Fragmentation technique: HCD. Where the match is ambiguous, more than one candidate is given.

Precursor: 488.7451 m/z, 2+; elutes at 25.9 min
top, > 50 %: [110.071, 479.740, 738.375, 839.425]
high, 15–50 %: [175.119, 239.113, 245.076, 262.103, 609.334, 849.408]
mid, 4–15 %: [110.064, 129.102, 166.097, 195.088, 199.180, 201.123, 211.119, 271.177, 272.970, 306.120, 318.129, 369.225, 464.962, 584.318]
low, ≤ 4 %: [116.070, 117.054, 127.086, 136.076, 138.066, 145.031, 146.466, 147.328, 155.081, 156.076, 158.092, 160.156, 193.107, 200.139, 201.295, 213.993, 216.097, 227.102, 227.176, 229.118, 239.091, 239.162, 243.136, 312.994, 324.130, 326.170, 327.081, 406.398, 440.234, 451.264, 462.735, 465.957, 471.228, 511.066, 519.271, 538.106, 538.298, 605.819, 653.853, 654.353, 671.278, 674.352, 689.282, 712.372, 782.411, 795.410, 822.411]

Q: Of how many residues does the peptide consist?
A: The peptide is 8 residues long.

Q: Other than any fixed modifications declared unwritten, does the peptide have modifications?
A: No, none.

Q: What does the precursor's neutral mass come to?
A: 975.476 Da, obtained as 2 × (m/z − 1.00728).

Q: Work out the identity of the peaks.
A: [(110.071, "imm H"), (136.076, "imm Y"), (158.092, "y1-17"), (175.119, "y1"), (211.119, "a2"), (239.113, "b2"), (271.177, "y2-17"), (451.264, "y3"), (479.740, "p-18^2"), (538.298, "y4"), (609.334, "y5"), (671.278, "b6-18"), (689.282, "b6"), (738.375, "y6"), (839.425, "y7")]

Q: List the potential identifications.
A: HTEASYIR (confident, 99%)

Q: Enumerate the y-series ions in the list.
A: y1, y3, y4, y5, y6 and y7.